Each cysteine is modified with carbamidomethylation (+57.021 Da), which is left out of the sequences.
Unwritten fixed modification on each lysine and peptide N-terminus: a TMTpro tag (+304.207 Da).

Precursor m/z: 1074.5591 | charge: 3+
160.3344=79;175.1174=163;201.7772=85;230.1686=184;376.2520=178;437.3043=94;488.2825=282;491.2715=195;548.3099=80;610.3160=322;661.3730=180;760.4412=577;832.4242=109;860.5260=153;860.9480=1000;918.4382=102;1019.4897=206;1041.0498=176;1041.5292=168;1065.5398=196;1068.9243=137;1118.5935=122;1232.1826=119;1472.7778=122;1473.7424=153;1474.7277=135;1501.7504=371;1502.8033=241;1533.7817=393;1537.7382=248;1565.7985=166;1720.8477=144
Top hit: ADGIVPETWIDGPKDTSVEDALER
Reliability: 0.90
Modifications: only the fixed ones
Chemical formula: C129[13C]14H227N31[15N]4O48
Theoretical neutral mass: 3220.6749 Da
Precursor mass error: -6.0 ppm
Backbone bonds with an ion: 12 of 23
From protein: Large ribosomal subunit protein uL24m (MRPL24, Q96A35)
Position in protein: 162-185
Species: Homo sapiens
Measured neutral mass: 3220.655 Da
Fragment matches: y1+ at 175.1174, y4+ at 488.2825, y8+ at 918.4382, y9+ at 1019.4897, y12++ at 832.4242, y13++ at 860.9480, y17++ at 1118.5935, b1+ at 376.2520, b2+ at 491.2715, b3+ at 548.3099, b4+ at 661.3730, b5+ at 760.4412, b11+ at 1501.7504

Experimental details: Species in the dataset: Homo sapiens and Bos taurus. The sample: strain: Expi293; material: cell line tryptic peptides; treatment: Tris quench. Proteins were proteolysed with trypsin. Recorded with HCD fragmentation (instrument: Orbitrap Ascend).